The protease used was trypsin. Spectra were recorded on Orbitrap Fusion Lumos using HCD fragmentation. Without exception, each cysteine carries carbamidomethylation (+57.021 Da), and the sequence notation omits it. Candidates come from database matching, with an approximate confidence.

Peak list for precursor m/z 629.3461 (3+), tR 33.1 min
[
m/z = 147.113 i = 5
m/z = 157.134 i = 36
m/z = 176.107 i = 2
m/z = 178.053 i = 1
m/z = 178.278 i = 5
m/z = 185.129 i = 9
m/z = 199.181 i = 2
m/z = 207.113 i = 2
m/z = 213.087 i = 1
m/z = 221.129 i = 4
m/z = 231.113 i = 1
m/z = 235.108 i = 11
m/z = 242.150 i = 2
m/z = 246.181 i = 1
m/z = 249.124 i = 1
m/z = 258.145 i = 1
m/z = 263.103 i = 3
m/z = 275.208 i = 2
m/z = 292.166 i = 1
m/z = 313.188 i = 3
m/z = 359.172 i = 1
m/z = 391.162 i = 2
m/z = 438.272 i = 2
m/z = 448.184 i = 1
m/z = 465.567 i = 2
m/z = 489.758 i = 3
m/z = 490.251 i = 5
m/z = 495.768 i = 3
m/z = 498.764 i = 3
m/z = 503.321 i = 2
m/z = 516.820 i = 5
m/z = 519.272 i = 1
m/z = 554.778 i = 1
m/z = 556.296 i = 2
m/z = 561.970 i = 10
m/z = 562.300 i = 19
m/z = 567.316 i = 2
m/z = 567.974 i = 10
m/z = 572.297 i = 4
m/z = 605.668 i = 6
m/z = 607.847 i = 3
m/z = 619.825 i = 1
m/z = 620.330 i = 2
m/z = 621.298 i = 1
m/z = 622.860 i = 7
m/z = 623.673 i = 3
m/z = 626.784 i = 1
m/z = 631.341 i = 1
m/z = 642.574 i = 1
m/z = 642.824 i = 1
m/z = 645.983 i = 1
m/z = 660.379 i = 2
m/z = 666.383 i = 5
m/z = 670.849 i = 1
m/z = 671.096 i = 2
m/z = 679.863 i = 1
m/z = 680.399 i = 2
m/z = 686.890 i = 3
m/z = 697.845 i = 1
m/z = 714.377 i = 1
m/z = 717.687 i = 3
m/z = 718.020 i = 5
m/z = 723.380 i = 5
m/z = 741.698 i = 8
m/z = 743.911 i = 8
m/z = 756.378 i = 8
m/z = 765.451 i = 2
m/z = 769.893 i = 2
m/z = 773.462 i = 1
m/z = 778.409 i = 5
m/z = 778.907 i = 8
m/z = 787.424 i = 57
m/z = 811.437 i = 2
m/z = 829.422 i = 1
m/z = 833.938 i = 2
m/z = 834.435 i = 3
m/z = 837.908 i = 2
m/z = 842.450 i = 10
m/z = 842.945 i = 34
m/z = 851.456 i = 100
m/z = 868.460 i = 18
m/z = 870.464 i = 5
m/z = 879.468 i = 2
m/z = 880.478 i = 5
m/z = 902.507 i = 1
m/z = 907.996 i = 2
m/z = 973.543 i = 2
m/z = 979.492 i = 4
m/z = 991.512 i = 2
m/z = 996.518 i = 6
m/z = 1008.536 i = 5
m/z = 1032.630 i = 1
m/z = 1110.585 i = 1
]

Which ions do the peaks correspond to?
147.113: y(1)
1032.630: y(8)
516.820: y(8)^2
622.860: y(10)^2
686.890: y(11)^2
743.911: y(12)^2
787.424: y(13)^2
851.456: y(14)^2
567.974: y(14)^3
907.996: y(15)^2
605.668: y(15)^3
185.129: b(2)
313.188: b(3)
870.464: b(15)^2
258.145: y(2)-18
778.907: y(13)-17^2
842.450: y(14)-18^2
842.945: y(14)-17^2
157.134: a(2)
623.673: parent-17^3
213.087: internal PD
242.150: internal IQ

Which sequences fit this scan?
{"AIQSNQPDRALRFLEK": 0.99}